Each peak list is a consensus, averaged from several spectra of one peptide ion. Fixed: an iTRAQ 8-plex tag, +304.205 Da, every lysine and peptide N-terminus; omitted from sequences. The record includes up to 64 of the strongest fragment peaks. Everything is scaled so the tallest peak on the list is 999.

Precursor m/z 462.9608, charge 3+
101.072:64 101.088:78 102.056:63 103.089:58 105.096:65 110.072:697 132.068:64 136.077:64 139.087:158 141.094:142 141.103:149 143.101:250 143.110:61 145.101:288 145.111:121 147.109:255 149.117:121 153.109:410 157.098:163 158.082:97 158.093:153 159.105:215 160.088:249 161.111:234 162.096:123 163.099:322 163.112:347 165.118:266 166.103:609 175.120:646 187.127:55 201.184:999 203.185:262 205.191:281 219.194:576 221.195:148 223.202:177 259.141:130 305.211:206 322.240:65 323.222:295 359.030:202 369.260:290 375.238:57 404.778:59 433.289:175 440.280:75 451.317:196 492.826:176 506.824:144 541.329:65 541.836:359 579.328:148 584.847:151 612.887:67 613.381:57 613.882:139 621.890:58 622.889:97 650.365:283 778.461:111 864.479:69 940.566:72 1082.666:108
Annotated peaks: 175.120: y1; 375.238: y3; 579.328: y5; 650.365: y6; 369.260: b1++; 404.778: b2++; 433.289: b3++; 506.824: b4++; 158.093: y1-NH3; 259.141: y2-NH3; 305.211: intact tag
Top candidate: KAGFVTR
Confidence: high
Modifications: only the fixed ones; Molecular formula: C49[13C]14H107N17[15N]2O15; Share of listed intensity explained: 18%; Bonds covered: 5 of 6; Protein match: Small ribosomal subunit protein uS9 (rpsI, P0A7X3); Protein's organism: Escherichia coli; Order not shown by the fragments: V5-T6

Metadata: Sample organism: Escherichia coli. The experiment used HCD for fragmentation.